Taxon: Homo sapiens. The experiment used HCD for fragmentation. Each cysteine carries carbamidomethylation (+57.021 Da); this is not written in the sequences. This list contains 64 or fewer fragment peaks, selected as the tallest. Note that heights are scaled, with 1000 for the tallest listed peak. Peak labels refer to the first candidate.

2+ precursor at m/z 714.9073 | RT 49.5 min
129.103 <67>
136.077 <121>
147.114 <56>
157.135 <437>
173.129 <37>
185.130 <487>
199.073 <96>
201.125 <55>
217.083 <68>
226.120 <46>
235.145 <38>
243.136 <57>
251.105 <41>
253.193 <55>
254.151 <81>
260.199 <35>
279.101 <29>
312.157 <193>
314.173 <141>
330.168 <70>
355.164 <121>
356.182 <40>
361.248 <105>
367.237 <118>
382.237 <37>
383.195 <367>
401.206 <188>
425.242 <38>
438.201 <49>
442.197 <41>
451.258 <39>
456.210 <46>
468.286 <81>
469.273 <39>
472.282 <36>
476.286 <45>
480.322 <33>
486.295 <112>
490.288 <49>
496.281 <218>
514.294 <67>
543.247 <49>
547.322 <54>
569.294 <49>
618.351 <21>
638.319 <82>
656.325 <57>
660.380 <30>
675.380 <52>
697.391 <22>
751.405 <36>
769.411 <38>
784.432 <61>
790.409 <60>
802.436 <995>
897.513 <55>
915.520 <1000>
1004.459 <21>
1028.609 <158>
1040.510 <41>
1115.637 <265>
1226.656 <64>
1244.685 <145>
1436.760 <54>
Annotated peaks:
y1 147.114
y2 260.199
y3 361.248
y4 490.288
y5 618.351
y7 802.436
y8 915.520
y9 1028.609
y10 1115.637
y11 1244.685
b2 185.130
b3 314.173
b4 401.206
b5 514.294
y1-18 129.103
y4-18 472.282
y6-18 697.391
y7-18 784.432
y8-18 897.513
b4-18 383.195
b5-18 496.281
a2 157.135
a5 486.295
int SI-28 173.129
int ES-18 199.073
int SI 201.125
int ES 217.083
int PQ 226.120
int LE 243.136
int LES-18 312.157
int LES 330.168
int PQE 355.164
int SPQE 442.197
int PQET 456.210
int PQETL 569.294
Possible sequences: {"ALESILSPQETLK": "near certain"}
Modified residues: none
Explained intensity: 80%
Protein: Mitochondrial genome maintenance exonuclease 1 (MGME1, Q9BQP7)
Observed mass: 1427.800 Da
Residues whose order the peaks leave open: A1-L2, S7-P8